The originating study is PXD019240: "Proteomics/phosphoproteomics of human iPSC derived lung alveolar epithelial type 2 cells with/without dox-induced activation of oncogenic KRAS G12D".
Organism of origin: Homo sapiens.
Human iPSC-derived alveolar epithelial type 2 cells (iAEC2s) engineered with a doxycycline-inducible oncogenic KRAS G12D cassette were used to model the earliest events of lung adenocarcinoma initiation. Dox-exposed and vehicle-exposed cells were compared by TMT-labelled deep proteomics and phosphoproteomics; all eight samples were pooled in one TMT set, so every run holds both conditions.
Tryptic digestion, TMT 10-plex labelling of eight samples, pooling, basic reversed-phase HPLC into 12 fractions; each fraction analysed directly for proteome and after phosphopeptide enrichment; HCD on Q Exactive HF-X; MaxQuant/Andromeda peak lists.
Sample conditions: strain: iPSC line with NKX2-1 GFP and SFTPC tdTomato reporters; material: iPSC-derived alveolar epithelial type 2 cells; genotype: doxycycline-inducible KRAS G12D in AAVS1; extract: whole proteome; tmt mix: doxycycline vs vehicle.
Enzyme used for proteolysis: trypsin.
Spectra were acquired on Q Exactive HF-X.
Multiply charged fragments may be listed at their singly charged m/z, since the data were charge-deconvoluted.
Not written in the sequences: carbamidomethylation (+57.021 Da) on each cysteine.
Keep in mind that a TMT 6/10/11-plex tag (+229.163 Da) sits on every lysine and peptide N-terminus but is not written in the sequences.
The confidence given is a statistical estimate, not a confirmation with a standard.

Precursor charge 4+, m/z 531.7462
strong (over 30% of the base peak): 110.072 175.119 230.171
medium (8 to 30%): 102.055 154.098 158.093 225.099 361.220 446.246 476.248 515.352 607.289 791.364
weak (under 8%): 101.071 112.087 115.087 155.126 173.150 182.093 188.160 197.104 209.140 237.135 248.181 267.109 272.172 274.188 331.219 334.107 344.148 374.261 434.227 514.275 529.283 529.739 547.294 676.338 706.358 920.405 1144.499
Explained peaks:
- y1 +R, 175.119
- y2 +V, 274.188
- y3 +S, 361.220
- y4 +D, 476.248
- y5 +M, 607.289
- y6 +V, 706.358
- b1 +T, 331.219
- b2 +D, 446.246
- b3 +T, 547.294
- b4 +E, 676.338
- b5 +D, 791.364
- b6 +E, 920.405
- b8 +HS, 1144.499
- y1-NH3, 158.093
- b3-H2O, 529.283
- internal HS-CO, 197.104
- internal HV-CO, 209.140
- internal HS, 225.099
- internal HV, 237.135
- internal EH, 267.109
- internal MDS, 334.107
- E immonium, 102.055
- H immonium, 110.072
- R-NH3 immonium, 112.087
- whole tag, 230.171
Best match: TDTEDEHSHHVMDSVR
Est. probability: 0.99
Modified residues: only the fixed ones; Chemical formula: C83[13C]4H135N26[15N]O33S; Share of listed intensity explained: 80%; Cleavages seen: 13 of 15; From protein: Tetratricopeptide repeat protein 5 (TTC5, Q8N0Z6); Protein positions: 151-166; Species: Homo sapiens; Observed mass: 2122.956 Da